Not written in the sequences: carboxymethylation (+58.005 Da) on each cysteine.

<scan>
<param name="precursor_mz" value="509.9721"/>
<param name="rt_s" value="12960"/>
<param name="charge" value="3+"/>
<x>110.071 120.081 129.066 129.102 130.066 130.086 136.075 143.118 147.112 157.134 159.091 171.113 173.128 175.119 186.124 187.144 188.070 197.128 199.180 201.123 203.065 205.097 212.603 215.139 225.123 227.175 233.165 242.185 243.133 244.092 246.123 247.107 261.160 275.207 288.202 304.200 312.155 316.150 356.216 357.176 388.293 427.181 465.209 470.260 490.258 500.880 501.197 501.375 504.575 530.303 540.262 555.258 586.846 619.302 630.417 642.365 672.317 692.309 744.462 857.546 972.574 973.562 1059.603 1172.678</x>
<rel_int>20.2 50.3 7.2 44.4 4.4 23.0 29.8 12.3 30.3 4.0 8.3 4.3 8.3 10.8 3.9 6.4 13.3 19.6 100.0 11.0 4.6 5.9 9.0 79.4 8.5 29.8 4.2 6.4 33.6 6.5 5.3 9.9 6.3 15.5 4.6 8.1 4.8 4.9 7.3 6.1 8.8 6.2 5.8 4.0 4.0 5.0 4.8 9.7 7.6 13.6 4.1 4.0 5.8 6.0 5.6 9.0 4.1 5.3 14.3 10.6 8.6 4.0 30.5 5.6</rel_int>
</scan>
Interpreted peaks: 129.102 [y1-H2O] | 130.086 [y1-NH3] | 147.112 [y1] | 199.180 [a2] | 227.175 [b2] | 275.207 [y2] | 316.150 [int(ISD)] | 356.216 [b3] | 357.176 [int(LNE)] | 388.293 [y3] | 470.260 [int(LNEL)] | 501.375 [y4] | 530.303 [y9^2+] | 586.846 [y10^2+] | 630.417 [y5] | 642.365 [y11-H2O^2+] | 744.462 [y6] | 857.546 [y7] | 972.574 [y8] | 1059.603 [y9] | 1172.678 [y10]
What it could be:
1) LLEISDLNELLKK (0.99)
Error: +1.6 ppm; Explained intensity: 45%

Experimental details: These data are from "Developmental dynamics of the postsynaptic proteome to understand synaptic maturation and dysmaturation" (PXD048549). Organisms in this study: Callithrix jacchus and Mus musculus. Sample conditions: health: normal; time: adult; extract: postsynaptic density fraction. Cleaved with trypsin. MS2 spectra: HCD, acquired on Q Exactive HF-X.